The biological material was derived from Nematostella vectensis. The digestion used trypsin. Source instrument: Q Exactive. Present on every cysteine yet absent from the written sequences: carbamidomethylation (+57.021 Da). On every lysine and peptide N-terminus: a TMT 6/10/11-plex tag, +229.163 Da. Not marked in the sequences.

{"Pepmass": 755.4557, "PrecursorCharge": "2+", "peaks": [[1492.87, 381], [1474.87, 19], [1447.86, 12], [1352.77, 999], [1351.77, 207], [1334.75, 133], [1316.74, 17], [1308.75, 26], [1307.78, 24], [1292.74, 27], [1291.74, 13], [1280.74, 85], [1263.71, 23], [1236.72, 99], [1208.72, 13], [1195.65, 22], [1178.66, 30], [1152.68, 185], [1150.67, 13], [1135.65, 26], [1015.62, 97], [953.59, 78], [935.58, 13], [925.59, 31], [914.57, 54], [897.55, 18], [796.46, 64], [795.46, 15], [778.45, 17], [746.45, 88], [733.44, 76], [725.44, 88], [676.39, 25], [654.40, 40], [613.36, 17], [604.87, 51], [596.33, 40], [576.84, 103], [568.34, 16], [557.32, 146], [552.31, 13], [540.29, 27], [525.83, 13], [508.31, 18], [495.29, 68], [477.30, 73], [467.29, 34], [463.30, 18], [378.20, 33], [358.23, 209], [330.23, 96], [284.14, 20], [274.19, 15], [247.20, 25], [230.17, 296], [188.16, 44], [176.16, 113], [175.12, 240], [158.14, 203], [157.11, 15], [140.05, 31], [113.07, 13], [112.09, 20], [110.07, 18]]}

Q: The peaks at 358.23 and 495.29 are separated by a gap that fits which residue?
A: It works out to 137.06, which fits histidine (H) (residue mass 137.06).

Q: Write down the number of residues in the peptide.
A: It contains 8 residues.

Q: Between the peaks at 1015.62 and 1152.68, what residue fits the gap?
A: The peaks are 137.06 apart, matching histidine (H) with residue mass 137.06.

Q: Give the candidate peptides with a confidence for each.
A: {"QHTKPWVR": 0.99}

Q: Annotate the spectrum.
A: y1+ = 175.12, y2+ = 274.19, y4+ = 557.32, y5+ = 914.57, y6+ = 1015.62, y6++ = 508.31, y7+ = 1152.68, y7++ = 576.84, b1+ = 358.23, b2+ = 495.29, b3+ = 596.33, b4+ = 953.59, b4++ = 477.30, b5++ = 525.83, b6+ = 1236.72, y1-H2O+ = 157.11, y4-NH3+ = 540.29, y5-NH3+ = 897.55, y7-NH3+ = 1135.65, b4-H2O+ = 935.58, a1+ = 330.23, a2+ = 467.29, a3+ = 568.34, a4+ = 925.59, a6+ = 1208.72, parent-H2O++ = 746.45, Imm-H = 110.07, Imm-R-NH3 = 112.09, cleaved tag = 230.17

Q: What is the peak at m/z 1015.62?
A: Ion y6+ is the peak at m/z 1015.62: the last 6 residues (TKPWVR), charge 1+.